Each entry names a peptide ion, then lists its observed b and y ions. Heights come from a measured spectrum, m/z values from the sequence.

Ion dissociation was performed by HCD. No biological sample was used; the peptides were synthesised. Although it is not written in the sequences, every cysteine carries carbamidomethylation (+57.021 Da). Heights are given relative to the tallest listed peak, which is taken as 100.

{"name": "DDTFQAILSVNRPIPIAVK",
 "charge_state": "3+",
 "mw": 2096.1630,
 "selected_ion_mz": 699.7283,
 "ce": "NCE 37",
 "data": [[147.113,100,"y1"],[231.061,93,"b2"],[246.181,51,"y2"],[317.218,58,"y3"],[332.109,74,"b3"],[527.355,45,"y5"],[597.372,19,"y11++"],[653.914,42,"y12++"],[678.273,12,"b6"],[710.456,40,"y13++"],[745.974,46,"y14++"],[810.004,17,"y15++"],[1193.736,40,"y11"],[1306.821,38,"y12"]]}

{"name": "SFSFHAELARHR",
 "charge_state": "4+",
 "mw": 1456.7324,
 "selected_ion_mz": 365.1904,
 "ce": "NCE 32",
 "data": [[175.119,55,"y1"],[235.108,10,"b2"],[312.178,13,"y2"],[326.704,13,"y5++"],[330.518,68,"y8+++"],[379.541,7,"y9+++"],[391.225,13,"y6++"],[408.551,7,"y10+++"],[426.744,100,"y7++"],[495.273,81,"y8++"],[539.316,2,"y4"],[568.807,14,"y9++"],[612.323,17,"y10++"],[652.400,2,"y5"],[781.443,2,"y6"],[852.480,4,"y7"]]}

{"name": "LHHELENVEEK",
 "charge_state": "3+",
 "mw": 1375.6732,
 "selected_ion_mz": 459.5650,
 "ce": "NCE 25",
 "data": [[147.113,19,"y1"],[194.608,2,"b3++"],[251.150,16,"b2"],[252.637,6,"y4++"],[259.130,20,"b4++"],[276.155,50,"y2"],[309.658,8,"y5++"],[315.672,67,"b5++"],[374.180,3,"y6++"],[380.193,100,"b6++"],[388.209,22,"b3"],[405.198,42,"y3"],[430.722,5,"y7++"],[437.214,71,"b7++"],[486.749,40,"b8++"],[495.243,1,"y8++"],[504.266,41,"y4"],[517.252,53,"b4"],[551.270,24,"b9++"],[563.772,26,"y9++"],[615.791,7,"b10++"],[618.309,100,"y5"],[630.336,29,"b5"],[632.302,76,"y10++"],[747.352,58,"y6"],[759.378,16,"b6"],[860.436,7,"y7"],[873.421,22,"b7"],[972.490,5,"b8"],[989.479,4,"y8"],[1101.532,2,"b9"],[1126.537,1,"y9"]]}

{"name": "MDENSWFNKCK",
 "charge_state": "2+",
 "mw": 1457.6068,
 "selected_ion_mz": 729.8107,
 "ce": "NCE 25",
 "data": [[147.113,15,"y1"],[247.075,29,"b2"],[307.143,36,"y2"],[376.117,19,"b3"],[435.238,13,"y3"],[485.234,2,"y7++"],[490.160,12,"b4"],[542.256,20,"y8++"],[549.281,23,"y4"],[577.192,12,"b5"],[606.777,100,"y9++"],[664.290,42,"y10++"],[696.350,40,"y5"],[763.272,5,"b6"],[882.429,30,"y6"],[910.340,4,"b7"],[969.461,28,"y7"],[1024.383,2,"b8"],[1083.504,21,"y8"],[1152.478,5,"b9"],[1212.547,10,"y9"],[1312.509,9,"b10"],[1327.574,10,"y10"]]}

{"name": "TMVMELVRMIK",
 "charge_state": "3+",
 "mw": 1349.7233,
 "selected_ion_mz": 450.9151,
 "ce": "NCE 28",
 "data": [[147.113,43,"y1"],[233.095,30,"b2"],[260.197,9,"y2"],[510.291,63,"y8++"],[559.825,100,"y9++"],[625.345,15,"y10++"],[646.407,57,"y5"],[759.491,13,"y6"],[888.534,39,"y7"],[1019.574,18,"y8"]]}

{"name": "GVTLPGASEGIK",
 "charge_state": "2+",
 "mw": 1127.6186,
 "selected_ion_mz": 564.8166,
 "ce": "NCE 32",
 "data": [[147.113,1,"y1"],[157.097,8,"b2"],[258.145,36,"b3"],[260.197,1,"y2"],[317.218,3,"y3"],[371.229,2,"b4"],[379.706,33,"y8++"],[436.248,2,"y9++"],[446.261,2,"y4"],[468.282,1,"b5"],[533.293,3,"y5"],[604.330,2,"y6"],[661.352,7,"y7"],[758.404,100,"y8"],[871.488,5,"y9"],[972.536,6,"y10"]]}

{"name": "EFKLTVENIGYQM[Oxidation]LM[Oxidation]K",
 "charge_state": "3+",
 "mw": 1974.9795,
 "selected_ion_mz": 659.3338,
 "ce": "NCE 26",
 "data": [[147.113,4,"y1"],[294.148,9,"y2"],[341.667,3,"y5++"],[407.232,3,"y3"],[423.198,8,"y6++"],[451.709,11,"y7++"],[481.253,3,"b8++"],[508.251,4,"y8++"],[554.268,4,"y4"],[682.326,22,"y5"],[845.390,23,"y6"],[847.456,9,"b7"],[902.411,100,"y7"],[961.499,37,"b8"],[1015.495,4,"y8"],[1074.583,3,"b9"],[1129.538,3,"y9"]]}

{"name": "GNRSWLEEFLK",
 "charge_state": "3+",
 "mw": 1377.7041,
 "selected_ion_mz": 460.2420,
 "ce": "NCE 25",
 "data": [[147.113,11,"y1"],[164.590,1,"b3++"],[172.072,2,"b2"],[204.136,1,"y3++"],[208.106,1,"b4++"],[260.197,9,"y2"],[301.146,19,"b5++"],[328.173,4,"b3"],[333.179,2,"y5++"],[357.688,16,"b6++"],[389.721,12,"y6++"],[407.265,12,"y3"],[415.205,9,"b4"],[422.209,3,"b7++"],[482.761,1,"y7++"],[486.730,1,"b8++"],[536.308,30,"y4"],[560.265,1,"b9++"],[601.284,50,"b5"],[604.327,7,"y9++"],[661.349,2,"y10++"],[665.350,100,"y5"],[714.368,14,"b6"],[778.435,34,"y6"],[843.411,2,"b7"],[964.514,1,"y7"],[972.453,1,"b8"],[1119.522,1,"b9"]]}

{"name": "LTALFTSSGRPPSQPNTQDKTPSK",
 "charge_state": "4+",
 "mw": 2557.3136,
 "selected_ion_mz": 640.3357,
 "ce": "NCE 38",
 "data": [[147.113,21,"y1"],[215.139,30,"b2"],[234.145,21,"y2"],[286.176,29,"b3"],[331.198,100,"y3"],[432.245,26,"y4"],[452.740,2,"y8++"],[509.762,3,"y9++"],[558.288,19,"y10++"],[560.340,15,"y5"],[566.311,2,"b11++"],[622.318,3,"y11++"],[671.671,3,"y19+++"],[675.367,11,"y6"],[762.886,6,"y14++"],[803.426,7,"y7"],[869.448,9,"y16++"],[904.473,14,"y8"],[912.964,14,"y17++"],[956.480,33,"y18++"],[1007.003,25,"y19++"],[1018.516,6,"y9"],[1080.538,11,"y20++"],[1115.569,16,"y10"]]}

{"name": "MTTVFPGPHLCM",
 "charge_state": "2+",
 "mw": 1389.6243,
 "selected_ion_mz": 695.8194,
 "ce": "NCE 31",
 "data": [[233.095,10,"b2"],[310.089,4,"y2"],[334.143,7,"b3"],[406.183,5,"y7++"],[423.173,2,"y3"],[433.212,7,"b4"],[479.717,4,"y8++"],[560.232,4,"y4"],[657.285,13,"y5"],[714.306,14,"y6"],[811.359,100,"y7"],[958.427,48,"y8"],[1057.496,7,"y9"],[1158.543,13,"y10"],[1259.591,4,"y11"]]}

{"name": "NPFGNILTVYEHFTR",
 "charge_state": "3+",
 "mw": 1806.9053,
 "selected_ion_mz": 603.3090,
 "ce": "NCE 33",
 "data": [[175.119,16,"y1"],[212.103,12,"b2"],[276.167,9,"y2"],[280.651,18,"y4++"],[345.172,3,"y5++"],[359.171,10,"b3"],[416.193,4,"b4"],[423.235,25,"y3"],[426.704,28,"y6++"],[476.238,20,"y7++"],[526.762,26,"y8++"],[530.236,4,"b5"],[560.294,49,"y4"],[583.304,31,"y9++"],[643.320,14,"b6"],[689.337,40,"y5"],[696.867,2,"y11++"],[725.378,19,"y12++"],[798.912,7,"y13++"],[852.400,100,"y6"],[951.468,44,"y7"],[1052.516,80,"y8"],[1165.600,25,"y9"]]}